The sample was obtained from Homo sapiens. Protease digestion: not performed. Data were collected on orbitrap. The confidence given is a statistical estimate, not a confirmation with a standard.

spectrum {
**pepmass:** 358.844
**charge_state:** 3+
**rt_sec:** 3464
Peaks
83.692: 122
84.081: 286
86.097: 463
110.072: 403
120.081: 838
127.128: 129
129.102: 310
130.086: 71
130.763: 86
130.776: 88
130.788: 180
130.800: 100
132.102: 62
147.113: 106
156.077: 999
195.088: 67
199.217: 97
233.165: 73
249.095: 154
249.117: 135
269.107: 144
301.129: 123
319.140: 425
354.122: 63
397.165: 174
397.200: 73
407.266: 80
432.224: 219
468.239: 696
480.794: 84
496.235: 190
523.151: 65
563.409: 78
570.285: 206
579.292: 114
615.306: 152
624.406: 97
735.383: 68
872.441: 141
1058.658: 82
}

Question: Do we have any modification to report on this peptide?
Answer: No, none to report.

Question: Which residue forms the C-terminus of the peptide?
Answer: Histidine (H).

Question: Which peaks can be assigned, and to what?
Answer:
m/z 86.097: immonium L/I
m/z 110.072: immonium H
m/z 120.081: immonium F
m/z 156.077: y1
m/z 195.088: HG internal
m/z 269.107: MH internal
m/z 301.129: y2-H2O
m/z 319.140: y2
m/z 397.165: b4
m/z 432.224: y3
m/z 468.239: a5
m/z 496.235: b5
m/z 579.292: y4
m/z 735.383: y6
m/z 872.441: y7

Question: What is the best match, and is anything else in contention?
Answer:
1. AMHGVFLYH [confident, 99%]

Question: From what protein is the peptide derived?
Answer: Methionine synthase (MTR, Q99707), residues 593 to 601.

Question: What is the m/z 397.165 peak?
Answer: The peak at m/z 397.165 is b4: the first 4 residues (AMHG), charge 1+.